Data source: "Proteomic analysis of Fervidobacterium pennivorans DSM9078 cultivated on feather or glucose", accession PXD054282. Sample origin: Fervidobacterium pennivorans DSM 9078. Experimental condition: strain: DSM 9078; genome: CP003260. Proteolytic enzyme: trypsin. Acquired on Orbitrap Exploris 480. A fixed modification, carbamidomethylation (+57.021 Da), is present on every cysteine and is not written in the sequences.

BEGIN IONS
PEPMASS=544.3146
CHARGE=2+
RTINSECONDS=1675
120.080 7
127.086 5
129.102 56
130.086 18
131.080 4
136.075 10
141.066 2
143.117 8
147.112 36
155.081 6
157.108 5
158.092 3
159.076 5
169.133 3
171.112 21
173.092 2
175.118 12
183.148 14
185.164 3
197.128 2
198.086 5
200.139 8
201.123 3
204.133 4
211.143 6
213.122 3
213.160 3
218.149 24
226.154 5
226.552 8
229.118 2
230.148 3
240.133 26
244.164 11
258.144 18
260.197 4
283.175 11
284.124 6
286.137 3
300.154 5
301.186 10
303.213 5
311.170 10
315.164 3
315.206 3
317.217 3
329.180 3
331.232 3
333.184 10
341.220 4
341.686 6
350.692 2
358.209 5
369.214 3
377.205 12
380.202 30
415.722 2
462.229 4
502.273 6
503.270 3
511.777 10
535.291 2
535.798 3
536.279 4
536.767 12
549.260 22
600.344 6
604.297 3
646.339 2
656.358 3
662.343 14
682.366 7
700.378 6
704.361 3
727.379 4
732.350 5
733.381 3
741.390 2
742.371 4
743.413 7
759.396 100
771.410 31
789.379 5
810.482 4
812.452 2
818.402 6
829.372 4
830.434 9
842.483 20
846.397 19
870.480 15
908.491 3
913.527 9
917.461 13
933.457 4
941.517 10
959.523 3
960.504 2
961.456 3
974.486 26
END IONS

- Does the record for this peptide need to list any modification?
  The answer is no.

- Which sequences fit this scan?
  RFPTPTAVAK 98%

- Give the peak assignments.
  imm. F 120.080, y1-H2O 129.102, y1-NH3 130.086, y1 147.112, y2-H2O 200.139, y2-NH3 201.123, y2 218.149, internal-TPT 300.154, y3 317.217, b6-H2O++ 341.686, b6++ 350.692, internal-PTAV 369.214, b7-H2O++ 377.205, b4 502.273, precursor-NH3++ 535.798, b6-H2O 682.366, b6 700.378, a7 743.413, b7 771.410, a8 842.483, b8 870.480, a9 913.527, b9 941.517
Another precursor seems to contribute: LGSAPLSEGTR [z=2] - b2 171.112, y1 175.118, b3 258.144, b4 329.180, y3 333.184, y4 462.229, y5 549.260, y6 662.343, y7 759.396, y8 830.434, y9 917.461, y10 974.486